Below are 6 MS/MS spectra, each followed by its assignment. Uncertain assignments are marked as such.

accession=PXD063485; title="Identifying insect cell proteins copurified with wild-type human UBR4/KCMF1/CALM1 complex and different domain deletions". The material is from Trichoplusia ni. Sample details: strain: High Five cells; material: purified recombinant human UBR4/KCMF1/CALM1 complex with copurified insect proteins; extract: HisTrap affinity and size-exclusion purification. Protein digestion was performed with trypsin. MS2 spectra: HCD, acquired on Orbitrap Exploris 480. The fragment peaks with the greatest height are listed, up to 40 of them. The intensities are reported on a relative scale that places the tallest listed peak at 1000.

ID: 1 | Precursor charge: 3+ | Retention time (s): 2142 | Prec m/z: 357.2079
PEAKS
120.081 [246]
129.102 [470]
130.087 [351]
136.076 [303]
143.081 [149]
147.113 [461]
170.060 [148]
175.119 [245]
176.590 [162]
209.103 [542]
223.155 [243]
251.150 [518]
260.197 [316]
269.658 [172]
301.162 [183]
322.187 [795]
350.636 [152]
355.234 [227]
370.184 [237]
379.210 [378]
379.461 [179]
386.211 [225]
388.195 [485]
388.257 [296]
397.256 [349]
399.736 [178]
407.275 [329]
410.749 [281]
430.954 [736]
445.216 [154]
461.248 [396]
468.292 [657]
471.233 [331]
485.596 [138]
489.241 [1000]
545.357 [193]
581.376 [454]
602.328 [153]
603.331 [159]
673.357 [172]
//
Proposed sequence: (carb)-RTSTLAHLK
Confidence in the match: 0.85
Theoretical neutral mass: 1068.6040 Da
Precursor mass error: -2.0 ppm
Cleavages seen: 7 of 8
Peak annotations:
- 489.241: b4
- 322.187: internal LAH
- 468.292: y4
- 388.195: b3
- 129.102: y1-H2O
- 147.113: y1
- 581.376: y5
- 461.248: a4
- 130.087: y1-NH3
- 397.256: y3
- 471.233: b4-H2O
- 260.197: y2
- 370.184: b3-H2O
- 301.162: b2
- 673.357: b6
- 602.328: b5

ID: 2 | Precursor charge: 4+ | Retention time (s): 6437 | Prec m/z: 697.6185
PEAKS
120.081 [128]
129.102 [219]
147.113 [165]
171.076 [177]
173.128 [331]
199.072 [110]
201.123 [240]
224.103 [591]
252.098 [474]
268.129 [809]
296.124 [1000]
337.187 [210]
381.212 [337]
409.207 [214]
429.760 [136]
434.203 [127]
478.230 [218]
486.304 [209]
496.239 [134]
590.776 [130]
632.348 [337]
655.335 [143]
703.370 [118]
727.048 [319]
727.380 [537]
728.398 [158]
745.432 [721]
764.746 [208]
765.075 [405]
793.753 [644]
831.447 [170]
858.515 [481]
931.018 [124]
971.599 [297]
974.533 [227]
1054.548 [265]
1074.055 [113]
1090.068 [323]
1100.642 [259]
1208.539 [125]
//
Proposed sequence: DT(-h2o)PLSLAC(cam)SGGRYEVVELILSRGANK
Confidence in the match: 0.45
Alternative assignments: D(-h2o)TPLSLAC(cam)SGGRYEVVELILSRGANK (0.35); DTPLS(-h2o)LAC(cam)SGGRYEVVELILSRGANK (0.05)
These differ only in where the modification sits.
Peak annotations under the best match:
- 296.124: b3
- 268.129: a3
- 745.432: y7
- 793.753: y22+++
- 727.380: y20+++ iso1
- 858.515: y8
- 765.075: y21+++ iso1
- 632.348: y6
- 381.212: a4
- 173.128: internal LS-CO
- 1090.068: y20++
- 727.048: y20+++
- 971.599: y9
- 1054.548: y19++
- 1100.642: y10
- 201.123: internal LS
- 974.533: y18++
- 129.102: y1-H2O
- 478.230: b5-H2O
- 409.207: b4
- 486.304: y9++
- 764.746: y21+++
- 171.076: a2
- 831.447: y23+++
- 147.113: y1
- 728.398: y7-NH3
- 429.760: y8++
- 496.239: b5
- 590.776: b12-NH3++
- 931.018: y17++
- 703.370: y19+++
- 199.072: b2

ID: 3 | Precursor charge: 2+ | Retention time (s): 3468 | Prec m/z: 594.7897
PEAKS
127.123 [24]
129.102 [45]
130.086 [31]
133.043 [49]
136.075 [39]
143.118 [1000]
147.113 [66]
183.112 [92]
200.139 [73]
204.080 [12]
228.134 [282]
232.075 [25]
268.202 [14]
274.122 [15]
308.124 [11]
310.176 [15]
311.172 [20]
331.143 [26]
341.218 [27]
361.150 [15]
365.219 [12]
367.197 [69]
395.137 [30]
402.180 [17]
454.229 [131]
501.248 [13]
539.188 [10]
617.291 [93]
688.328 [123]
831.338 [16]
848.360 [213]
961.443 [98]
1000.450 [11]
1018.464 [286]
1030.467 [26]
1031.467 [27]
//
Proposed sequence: (cam)-IGLC(cam)AYSGYK
Confidence in the match: 0.85
Theoretical neutral mass: 1187.5645 Da
Precursor mass error: +0.3 ppm
Cleavages seen: 9 of 9
Peak annotations:
- 143.118: a1
- 1018.464: y9
- 228.134: b2
- 848.360: y7
- 454.229: y4
- 688.328: y6
- 961.443: y8
- 617.291: y5
- 200.139: a2
- 367.197: y3
- 147.113: y1
- 133.043: imm C(cam)
- 129.102: y1-H2O
- 136.075: imm Y
- 130.086: y1-NH3
- 395.137: internal C(cam)AY
- 341.218: b3
- 331.143: internal GLC(cam)
- 232.075: internal C(cam)A
- 402.180: internal GLC(cam)A
- 831.338: y7-NH3
- 310.176: y2
- 274.122: internal LC(cam)
- 501.248: b4
- 204.080: internal C(cam)A-CO
- 1000.450: y9-H2O
- 308.124: internal YSG

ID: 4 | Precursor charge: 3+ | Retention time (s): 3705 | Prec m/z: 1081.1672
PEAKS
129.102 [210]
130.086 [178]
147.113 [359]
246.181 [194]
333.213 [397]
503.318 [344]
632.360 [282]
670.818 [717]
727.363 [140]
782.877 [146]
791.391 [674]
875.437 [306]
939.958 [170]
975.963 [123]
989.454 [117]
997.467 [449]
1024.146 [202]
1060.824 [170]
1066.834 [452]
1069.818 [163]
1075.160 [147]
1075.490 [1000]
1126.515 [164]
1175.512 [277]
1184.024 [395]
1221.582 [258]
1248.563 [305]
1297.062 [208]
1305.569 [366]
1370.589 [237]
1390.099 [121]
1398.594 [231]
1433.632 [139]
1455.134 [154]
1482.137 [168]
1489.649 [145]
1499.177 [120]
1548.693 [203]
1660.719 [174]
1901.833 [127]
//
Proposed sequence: unidentified

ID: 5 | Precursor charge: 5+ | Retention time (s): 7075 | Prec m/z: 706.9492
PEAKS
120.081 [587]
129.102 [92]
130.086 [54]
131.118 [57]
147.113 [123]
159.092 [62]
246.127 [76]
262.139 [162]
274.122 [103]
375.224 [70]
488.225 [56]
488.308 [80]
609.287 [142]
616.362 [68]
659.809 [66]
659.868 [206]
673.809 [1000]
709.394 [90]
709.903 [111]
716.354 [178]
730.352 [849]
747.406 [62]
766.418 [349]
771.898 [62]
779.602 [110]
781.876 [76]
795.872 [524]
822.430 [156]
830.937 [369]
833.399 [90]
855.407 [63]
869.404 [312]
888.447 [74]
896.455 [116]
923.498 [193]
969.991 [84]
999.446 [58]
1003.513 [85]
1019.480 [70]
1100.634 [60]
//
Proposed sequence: GYFRGEQHLEEIMFMENVSRSQLMQLLDK with an M+2 precursor
Confidence in the match: 0.99
Theoretical neutral mass: 3527.7000 Da
Cleavages seen: 15 of 28
Peak annotations:
- 673.809: b11++
- 730.352: b12++
- 120.081: imm F
- 795.872: b13++
- 830.937: y14++
- 766.418: y13++
- 869.404: b14++
- 262.139: y2
- 822.430: y14-NH3++
- 609.287: b10++
- 147.113: y1
- 896.455: y15++
- 129.102: y1-H2O
- 709.394: y12++
- 969.991: y16++
- 488.308: y4
- 375.224: y3
- 616.362: y5
- 747.406: y6
- 999.446: b16++
- 488.225: b8++
- 130.086: y1-NH3

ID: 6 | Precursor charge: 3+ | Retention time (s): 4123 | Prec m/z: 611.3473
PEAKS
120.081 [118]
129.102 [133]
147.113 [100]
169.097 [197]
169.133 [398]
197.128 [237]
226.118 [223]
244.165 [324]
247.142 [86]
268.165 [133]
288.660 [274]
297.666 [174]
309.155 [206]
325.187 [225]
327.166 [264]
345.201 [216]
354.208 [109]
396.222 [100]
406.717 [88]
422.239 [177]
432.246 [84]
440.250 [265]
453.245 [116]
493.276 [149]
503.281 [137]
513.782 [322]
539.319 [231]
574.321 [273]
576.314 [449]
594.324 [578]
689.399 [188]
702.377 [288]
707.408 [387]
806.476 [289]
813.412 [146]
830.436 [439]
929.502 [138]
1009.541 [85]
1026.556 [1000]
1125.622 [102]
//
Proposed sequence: PAVPQTIVPVQQAASTPK
Confidence in the match: 0.99
Theoretical neutral mass: 1831.0203 Da
Precursor mass error: -0.2 ppm
Cleavages seen: 14 of 17
Peak annotations:
- 1026.556: y10
- 594.324: b6
- 576.314: b6-H2O
- 830.436: y8
- 169.133: internal VP-CO
- 707.408: b7
- 244.165: y2
- 513.782: y10++
- 806.476: b8
- 702.377: y7
- 574.321: y6
- 440.250: internal PQTI
- 327.166: internal PQT
- 197.128: internal VP
- 539.319: internal PQTIV
- 325.187: internal VPQ
- 226.118: internal PQ
- 309.155: internal PQT-H2O
- 169.097: b2
- 689.399: b7-H2O
- 493.276: b5
- 813.412: y8-NH3
- 929.502: y9
- 503.281: y5
- 268.165: b3
- 129.102: y1-H2O
- 453.245: internal PVQQ
- 1125.622: y11
- 396.222: internal AVPQ
- 147.113: y1
- 406.717: y8-H2O++
- 432.246: y4